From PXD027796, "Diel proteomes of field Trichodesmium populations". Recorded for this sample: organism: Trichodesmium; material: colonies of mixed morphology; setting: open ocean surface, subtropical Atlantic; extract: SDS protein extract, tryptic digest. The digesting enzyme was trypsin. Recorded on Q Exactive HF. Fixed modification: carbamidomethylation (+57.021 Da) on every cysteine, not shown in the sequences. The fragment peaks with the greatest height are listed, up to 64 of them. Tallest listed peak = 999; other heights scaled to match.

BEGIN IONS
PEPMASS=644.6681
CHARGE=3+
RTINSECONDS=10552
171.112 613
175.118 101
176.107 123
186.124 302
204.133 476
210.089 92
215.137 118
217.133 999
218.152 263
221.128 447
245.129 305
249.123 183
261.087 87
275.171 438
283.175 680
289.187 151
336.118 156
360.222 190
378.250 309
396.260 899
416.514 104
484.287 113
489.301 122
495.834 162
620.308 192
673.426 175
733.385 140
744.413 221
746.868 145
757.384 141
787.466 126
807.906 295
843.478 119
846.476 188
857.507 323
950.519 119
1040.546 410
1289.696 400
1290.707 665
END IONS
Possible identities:
#1 VAFTGSTEVGHLIMEAAAK (99%)
Modified residues: none; Precursor mass error: +0.1 ppm; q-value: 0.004; Precursor neutral mass: 1930.982 Da; Order not fixed by the main ion series: V1-A2, G5-V9, G10-H11, M14-E15, A18-K19
Peak identities: 171.112 (b_2), 218.152 (y_2), 289.187 (y_3), 360.222 (y_4), 620.308 (y_6), 733.385 (y_7), 757.384 (y_15^2), 807.906 (y_16^2), 846.476 (y_8), 1040.546 (y_10)